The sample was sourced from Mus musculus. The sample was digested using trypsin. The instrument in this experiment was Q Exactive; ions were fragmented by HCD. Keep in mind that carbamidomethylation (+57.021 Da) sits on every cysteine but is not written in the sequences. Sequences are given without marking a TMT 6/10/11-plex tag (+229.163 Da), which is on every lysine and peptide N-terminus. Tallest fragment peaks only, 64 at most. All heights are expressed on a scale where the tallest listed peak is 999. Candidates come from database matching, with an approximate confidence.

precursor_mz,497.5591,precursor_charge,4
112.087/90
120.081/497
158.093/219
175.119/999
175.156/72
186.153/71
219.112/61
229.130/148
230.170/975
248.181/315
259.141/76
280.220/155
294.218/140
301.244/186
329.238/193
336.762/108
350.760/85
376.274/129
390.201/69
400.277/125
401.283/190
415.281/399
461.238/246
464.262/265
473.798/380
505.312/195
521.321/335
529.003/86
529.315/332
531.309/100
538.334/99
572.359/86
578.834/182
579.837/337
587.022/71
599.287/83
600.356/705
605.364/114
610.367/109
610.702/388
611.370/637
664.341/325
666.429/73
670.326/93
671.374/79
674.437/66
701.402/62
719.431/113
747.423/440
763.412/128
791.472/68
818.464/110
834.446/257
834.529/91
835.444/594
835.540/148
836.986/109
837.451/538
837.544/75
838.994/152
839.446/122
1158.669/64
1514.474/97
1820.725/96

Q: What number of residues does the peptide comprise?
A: 11 residues.

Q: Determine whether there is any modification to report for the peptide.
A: Yes, list deamidation on N5.

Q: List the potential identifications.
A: KLEPN[Deamidated]DKVVTR, probability 0.99

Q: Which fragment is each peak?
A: 175.119 -> y1; 473.798 -> y6^2; 531.309 -> y7^2; 1158.669 -> y8; 579.837 -> y8^2; 294.218 -> b1^2; 350.760 -> b2^2; 415.281 -> b3^2; 521.321 -> b5^2; 578.834 -> b6^2; 505.312 -> b7^3; 538.334 -> b8^3; 158.093 -> y1-NH3; 259.141 -> y2-NH3; 572.359 -> int(DKV); 112.087 -> imm. R-NH3; 230.170 -> cleaved tag

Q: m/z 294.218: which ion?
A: m/z 294.218: b1^2, the first residue (K), charge 2+.

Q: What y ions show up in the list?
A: y1, y6, y7 and y8.

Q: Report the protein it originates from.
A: Titin (Ttn, A2ASS6), residues 14023 to 14033.